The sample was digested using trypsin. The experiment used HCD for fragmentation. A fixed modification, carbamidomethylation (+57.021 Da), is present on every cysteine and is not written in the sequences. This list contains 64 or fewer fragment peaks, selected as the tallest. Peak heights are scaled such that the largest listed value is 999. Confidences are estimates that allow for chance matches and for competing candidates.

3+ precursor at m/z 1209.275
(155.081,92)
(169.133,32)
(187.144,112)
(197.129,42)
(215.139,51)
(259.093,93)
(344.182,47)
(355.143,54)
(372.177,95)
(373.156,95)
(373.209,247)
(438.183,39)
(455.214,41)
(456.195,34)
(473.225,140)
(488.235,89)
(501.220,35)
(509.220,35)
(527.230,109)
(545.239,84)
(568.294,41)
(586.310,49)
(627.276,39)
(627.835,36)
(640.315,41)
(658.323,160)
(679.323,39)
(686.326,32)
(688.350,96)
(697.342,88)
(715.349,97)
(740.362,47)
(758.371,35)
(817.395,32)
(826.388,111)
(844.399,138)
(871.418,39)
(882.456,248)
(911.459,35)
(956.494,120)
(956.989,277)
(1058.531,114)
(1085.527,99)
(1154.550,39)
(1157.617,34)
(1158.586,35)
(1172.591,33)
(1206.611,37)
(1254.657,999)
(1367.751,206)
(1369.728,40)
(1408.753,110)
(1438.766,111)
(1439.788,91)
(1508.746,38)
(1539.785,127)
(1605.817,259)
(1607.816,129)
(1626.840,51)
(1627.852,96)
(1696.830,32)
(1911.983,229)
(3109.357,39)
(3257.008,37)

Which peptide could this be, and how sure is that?
* TIEELEELQSVDNTLPGMSTALPVLQESIDPEK - near certain

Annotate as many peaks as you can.
m/z 1254.657: y11
m/z 373.209: y3
m/z 1911.983: y18
m/z 1367.751: y12
m/z 473.225: b4
m/z 844.399: b7
m/z 956.494: y18²⁺
m/z 1058.531: y9
m/z 187.144: a2
m/z 1438.766: y13
m/z 826.388: b7-H2O
m/z 1085.527: b9
m/z 715.349: b6
m/z 688.350: y6
m/z 1627.852: y15 13C
m/z 372.177: int(IEE)
m/z 373.156: int(PGMS)
m/z 259.093: int(EE)
m/z 155.081: int(PG)
m/z 488.235: y4
m/z 697.342: b6-H2O
m/z 545.239: int(PGMSTA)
m/z 1626.840: y15
m/z 215.139: b2
m/z 586.310: b5
m/z 344.182: b3
m/z 197.129: b2-H2O
m/z 455.214: b4-H2O
m/z 568.294: b5-H2O
m/z 1154.550: b10-H2O
m/z 627.835: y11²⁺
m/z 501.220: int(EELE)
m/z 1157.617: y10
m/z 1172.591: b10
m/z 1696.830: b15-H2O
m/z 817.395: y7

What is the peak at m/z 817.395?
Peak at m/z 817.395, assigned y7: the last 7 residues (ESIDPEK), charge 1+.